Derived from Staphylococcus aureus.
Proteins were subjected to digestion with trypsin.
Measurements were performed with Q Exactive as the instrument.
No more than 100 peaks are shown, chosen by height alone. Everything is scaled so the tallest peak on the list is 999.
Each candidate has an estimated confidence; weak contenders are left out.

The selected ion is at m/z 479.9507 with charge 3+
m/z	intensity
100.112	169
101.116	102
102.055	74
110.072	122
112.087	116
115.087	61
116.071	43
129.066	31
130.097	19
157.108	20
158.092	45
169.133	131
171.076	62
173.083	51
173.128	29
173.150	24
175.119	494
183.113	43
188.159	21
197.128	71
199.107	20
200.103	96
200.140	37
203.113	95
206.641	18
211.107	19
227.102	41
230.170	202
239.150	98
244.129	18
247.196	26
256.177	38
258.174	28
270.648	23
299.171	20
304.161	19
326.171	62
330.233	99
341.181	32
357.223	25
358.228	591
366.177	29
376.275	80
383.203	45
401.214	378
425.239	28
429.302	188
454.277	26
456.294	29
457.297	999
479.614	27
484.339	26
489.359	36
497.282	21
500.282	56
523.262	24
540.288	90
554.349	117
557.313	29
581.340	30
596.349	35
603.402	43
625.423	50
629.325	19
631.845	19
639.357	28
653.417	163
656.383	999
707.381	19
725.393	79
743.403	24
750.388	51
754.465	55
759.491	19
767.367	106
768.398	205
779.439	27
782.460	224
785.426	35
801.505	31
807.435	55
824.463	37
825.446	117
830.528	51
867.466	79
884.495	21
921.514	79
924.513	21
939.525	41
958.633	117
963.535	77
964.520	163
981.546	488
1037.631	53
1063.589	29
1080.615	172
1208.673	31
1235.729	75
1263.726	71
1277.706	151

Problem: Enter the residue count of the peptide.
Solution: Length: 10 residues.

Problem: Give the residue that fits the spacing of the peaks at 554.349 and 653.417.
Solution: The residue mass of valine (V) is 99.068, which matches the gap of 99.068.

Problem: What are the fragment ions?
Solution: 175.119 [y(1) +R], 304.161 [y(2) +E], 401.214 [y(3) +P], 557.313 [y(4) +R], 656.383 [y(5) +V], 785.426 [y(6) +E], 884.495 [y(7) +V], 981.546 [y(8) +P], 1080.615 [y(9) +V], 358.228 [b(1) +[+229.1629]-Q], 457.297 [b(2) +V], 554.349 [b(3) +P], 653.417 [b(4) +V], 782.460 [b(5) +E], 1037.631 [b(7) +VR], 1263.726 [b(9) +PE], 157.108 [y(1)-H2O], 158.092 [y(1)-NH3], 383.203 [y(3)-H2O], 540.288 [y(4)-NH3], 270.648 [y(4)-NH3++], 639.357 [y(5)-NH3], 768.398 [y(6)-NH3], 867.466 [y(7)-NH3], 963.535 [y(8)-H2O], 964.520 [y(8)-NH3], 1063.589 [y(9)-NH3], 330.233 [a(1)], 429.302 [a(2)], 625.423 [a(4)], 754.465 [a(5)], 1235.729 [a(9)], 169.133 [int. VP-CO], 197.128 [int. VP], 199.107 [int. PE-CO], 227.102 [int. PE], 256.177 [int. VR], 326.171 [int. PVE], 425.239 [int. VPVE], 581.340 [int. PVEVR], 102.055 [E immonium], 112.087 [R-NH3 immonium], 230.170 [intact tag]

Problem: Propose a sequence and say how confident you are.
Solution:
1. [+229.1629]-QVPVEVRPER (prob. 0.99)